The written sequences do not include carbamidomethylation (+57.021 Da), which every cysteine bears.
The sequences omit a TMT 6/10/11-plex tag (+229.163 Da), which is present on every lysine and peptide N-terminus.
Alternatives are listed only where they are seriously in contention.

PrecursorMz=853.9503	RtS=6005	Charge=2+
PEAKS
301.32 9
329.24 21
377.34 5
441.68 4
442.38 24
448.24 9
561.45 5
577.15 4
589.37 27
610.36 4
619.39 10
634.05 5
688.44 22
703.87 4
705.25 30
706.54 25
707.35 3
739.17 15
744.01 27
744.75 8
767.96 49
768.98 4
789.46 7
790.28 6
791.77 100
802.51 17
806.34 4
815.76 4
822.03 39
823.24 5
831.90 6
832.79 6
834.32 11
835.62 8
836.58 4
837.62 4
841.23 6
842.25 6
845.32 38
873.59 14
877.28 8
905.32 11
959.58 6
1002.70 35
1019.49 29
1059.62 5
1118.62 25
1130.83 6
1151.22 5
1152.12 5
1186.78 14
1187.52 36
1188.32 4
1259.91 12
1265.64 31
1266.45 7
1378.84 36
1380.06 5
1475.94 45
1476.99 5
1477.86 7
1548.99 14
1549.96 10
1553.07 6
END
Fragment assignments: [(448.24, "y4"), (577.15, "y5"), (705.25, "y7"), (834.32, "y8"), (905.32, "y9"), (1019.49, "y10"), (1118.62, "y11"), (1265.64, "y12"), (1378.84, "y13"), (329.24, "b1"), (442.38, "b2"), (589.37, "b3"), (688.44, "b4"), (802.51, "b5"), (873.59, "b6"), (1002.70, "b7"), (1059.62, "b8"), (1130.83, "b9"), (1259.91, "b10"), (1475.94, "b12"), (301.32, "a1"), (561.45, "a3"), (845.32, "prec-H2O^2"), (1266.45, "y12 13C"), (1476.99, "b12 13C")]
Call: VLFVNAEGAETN[Deamidated]GR (confidence 0.98)
Modifications: deamidation on N12
Molecular formula: C71[13C]4H120N19[15N]O25
Calculated mass: 1705.8838 Da
Mass error: +1.3 ppm
Intensity explained: 49%
Bond coverage: 11 of 13
Source protein: Phospholipid/glycerol acyltransferase domain-containing protein (PAPYR_1783, A0ABQ8US52)
Taxon: Paratrimastix pyriformis
Precursor neutral mass: 1705.886 Da

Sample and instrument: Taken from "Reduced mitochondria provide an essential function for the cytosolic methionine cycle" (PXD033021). The sample material stems from Paratrimastix pyriformis. Experimental condition: material: cells; tmt channels: differential centrifugation subcellular fractions (LOPIT). The digesting enzyme was trypsin. Instrument: Orbitrap Fusion (fragmentation by CID). Fragment tolerance: 0.5 m/z.